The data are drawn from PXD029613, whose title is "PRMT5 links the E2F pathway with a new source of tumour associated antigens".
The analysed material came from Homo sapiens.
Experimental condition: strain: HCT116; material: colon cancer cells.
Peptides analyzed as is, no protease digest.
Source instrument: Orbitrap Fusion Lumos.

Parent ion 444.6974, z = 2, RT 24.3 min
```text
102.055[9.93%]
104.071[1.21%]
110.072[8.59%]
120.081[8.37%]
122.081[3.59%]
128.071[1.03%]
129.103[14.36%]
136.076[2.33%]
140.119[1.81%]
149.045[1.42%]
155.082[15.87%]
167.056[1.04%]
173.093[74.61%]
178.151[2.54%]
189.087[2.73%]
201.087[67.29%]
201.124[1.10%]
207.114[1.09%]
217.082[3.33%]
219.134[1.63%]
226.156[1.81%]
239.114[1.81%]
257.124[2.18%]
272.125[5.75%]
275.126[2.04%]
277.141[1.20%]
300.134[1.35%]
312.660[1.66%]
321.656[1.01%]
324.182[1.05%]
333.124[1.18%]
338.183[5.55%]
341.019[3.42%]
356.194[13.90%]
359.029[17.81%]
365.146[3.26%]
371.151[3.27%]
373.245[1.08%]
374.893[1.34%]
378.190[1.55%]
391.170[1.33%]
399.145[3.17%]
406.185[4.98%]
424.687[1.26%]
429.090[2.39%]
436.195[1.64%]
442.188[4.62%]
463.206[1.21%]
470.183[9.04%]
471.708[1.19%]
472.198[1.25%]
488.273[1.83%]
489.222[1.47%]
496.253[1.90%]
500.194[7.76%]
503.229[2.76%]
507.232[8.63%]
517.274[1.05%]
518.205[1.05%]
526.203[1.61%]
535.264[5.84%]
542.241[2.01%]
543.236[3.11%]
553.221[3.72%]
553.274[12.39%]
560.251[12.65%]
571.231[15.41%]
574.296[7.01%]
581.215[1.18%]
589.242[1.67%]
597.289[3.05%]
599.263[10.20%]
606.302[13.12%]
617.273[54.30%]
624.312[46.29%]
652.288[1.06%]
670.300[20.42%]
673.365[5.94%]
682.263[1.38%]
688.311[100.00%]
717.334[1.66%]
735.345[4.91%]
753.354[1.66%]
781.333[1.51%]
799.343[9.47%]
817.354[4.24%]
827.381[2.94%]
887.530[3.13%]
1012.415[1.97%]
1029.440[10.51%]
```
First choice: AEAGGM[Oxidation]HTV (99%)
Theoretical neutral mass: 887.3807 Da; Error: -0.5 ppm; Bond coverage: 7 of 8; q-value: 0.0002; From protein: Regulator of chromosome condensation (RCC1, P18754); Position in protein: 72-80; Taxon: Homo sapiens; Precursor neutral mass: 887.380 Da
What each peak is: y2 at 219.134, y3 at 356.194, y4 at 503.229, y5 at 560.251, y6 at 617.273, y7 at 688.311, y8 at 817.354, b2 at 201.087, b3 at 272.125, y2-H2O at 201.124, y3-H2O at 338.183, y5-CH4SO at 496.253, y5-H2O at 542.241, y6-CH4SO at 553.274, y6-H2O at 599.263, y6-H2O^2 at 300.134, y7-CH4SO at 624.312, y7-H2O at 670.300, y8-CH4SO at 753.354, y8-H2O at 799.343, a2 at 173.093, int. HT at 239.114, int. AGGM[Oxidation] at 333.124, int. GGM[Oxidation]H at 399.145, Imm-E at 102.055, Imm-H at 110.072